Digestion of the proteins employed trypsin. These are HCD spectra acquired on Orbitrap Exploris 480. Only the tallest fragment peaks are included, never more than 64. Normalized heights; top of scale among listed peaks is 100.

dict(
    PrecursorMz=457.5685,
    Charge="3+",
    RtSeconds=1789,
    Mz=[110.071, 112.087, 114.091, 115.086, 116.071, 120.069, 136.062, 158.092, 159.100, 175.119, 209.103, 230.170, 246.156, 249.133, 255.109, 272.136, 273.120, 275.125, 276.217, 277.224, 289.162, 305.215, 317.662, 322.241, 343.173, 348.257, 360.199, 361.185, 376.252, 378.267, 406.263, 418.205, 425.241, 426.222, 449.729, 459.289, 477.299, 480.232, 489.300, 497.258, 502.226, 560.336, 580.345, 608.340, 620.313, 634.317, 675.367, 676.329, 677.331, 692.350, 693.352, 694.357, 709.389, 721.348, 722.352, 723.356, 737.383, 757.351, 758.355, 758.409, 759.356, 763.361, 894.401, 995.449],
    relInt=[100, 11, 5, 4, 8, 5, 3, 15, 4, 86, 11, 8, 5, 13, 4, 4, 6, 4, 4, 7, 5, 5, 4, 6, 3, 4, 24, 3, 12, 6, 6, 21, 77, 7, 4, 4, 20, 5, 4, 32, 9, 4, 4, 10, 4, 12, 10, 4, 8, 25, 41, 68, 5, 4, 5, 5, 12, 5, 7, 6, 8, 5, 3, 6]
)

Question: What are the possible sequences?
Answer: [TMTpro]-ATMEHHANR
Estimated confidence: 99%

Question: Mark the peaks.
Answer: y1 (175.119) | y2 (289.162) | y3 (360.199) | y4 (497.258) | y4++ (249.133) | y5 (634.317) | y5++ (317.662) | y6 (763.361) | y7 (894.401) | y8 (995.449) | b1 (376.252) | b2 (477.299) | b3 (608.340) | b4 (737.383) | y1-NH3 (158.092) | y2-NH3 (272.136) | y3-NH3 (343.173) | y4-NH3 (480.232) | b2-H2O (459.289) | a1 (348.257) | a3 (580.345) | a4 (709.389) | int HA (209.103) | int HH (275.125) | immonium H (110.071) | immonium R-NH3 (112.087) | tag ion (305.215)

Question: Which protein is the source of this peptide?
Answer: [Pyruvate dehydrogenase (acetyl-transferring)] kinase isozyme 1, mitochondrial (PDK1, Q15118), residues 287 to 295.